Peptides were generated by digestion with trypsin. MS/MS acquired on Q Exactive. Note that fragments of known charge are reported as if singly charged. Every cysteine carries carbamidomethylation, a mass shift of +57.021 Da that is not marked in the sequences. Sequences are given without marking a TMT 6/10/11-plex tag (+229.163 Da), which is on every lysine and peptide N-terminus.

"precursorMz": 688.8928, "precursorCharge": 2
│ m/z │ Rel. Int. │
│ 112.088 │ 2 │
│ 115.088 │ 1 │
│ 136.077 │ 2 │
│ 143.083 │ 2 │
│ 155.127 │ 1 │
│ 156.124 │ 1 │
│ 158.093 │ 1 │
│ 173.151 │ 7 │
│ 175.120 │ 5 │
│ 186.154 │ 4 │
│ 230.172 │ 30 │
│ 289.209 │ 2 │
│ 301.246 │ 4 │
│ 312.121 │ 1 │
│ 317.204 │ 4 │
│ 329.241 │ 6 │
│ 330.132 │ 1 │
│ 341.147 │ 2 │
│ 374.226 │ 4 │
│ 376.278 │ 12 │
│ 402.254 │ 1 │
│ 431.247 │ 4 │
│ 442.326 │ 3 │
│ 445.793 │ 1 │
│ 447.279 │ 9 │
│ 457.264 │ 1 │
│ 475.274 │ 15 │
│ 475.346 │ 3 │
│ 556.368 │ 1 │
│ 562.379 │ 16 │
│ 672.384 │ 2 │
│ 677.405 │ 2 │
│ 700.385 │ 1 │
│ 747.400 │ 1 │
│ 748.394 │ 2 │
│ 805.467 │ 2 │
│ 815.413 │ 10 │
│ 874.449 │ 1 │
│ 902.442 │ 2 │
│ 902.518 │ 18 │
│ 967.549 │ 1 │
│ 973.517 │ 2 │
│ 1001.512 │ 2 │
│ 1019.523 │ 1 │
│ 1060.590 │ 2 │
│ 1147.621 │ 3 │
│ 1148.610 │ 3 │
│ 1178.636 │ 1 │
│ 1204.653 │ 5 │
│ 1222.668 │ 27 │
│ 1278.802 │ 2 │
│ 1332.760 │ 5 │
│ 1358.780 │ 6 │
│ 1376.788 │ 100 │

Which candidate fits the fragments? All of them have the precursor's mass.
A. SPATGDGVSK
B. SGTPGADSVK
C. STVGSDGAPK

Choice B (SGTPGADSVK). b and y ions matched in the spectrum: 6 for A, 14 for B and 4 for C.

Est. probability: 0.99
Fragment ions:
* 230.172 = cleaved tag
* 289.209 = a1+
* 317.204 = b1+
* 341.147 = internal-PGAD
* 374.226 = b2+
* 376.278 = y1+
* 447.279 = a3+
* 457.264 = b3-H2O+
* 475.274 = b3+
* 475.346 = y2+
* 562.379 = y3+
* 677.405 = y4+
* 700.385 = b6+
* 805.467 = y6+
* 815.413 = b7+
* 874.449 = a8+
* 902.442 = b8+
* 902.518 = y7+
* 973.517 = a9+
* 1001.512 = b9+
* 1060.590 = y9+
* 1376.788 = p+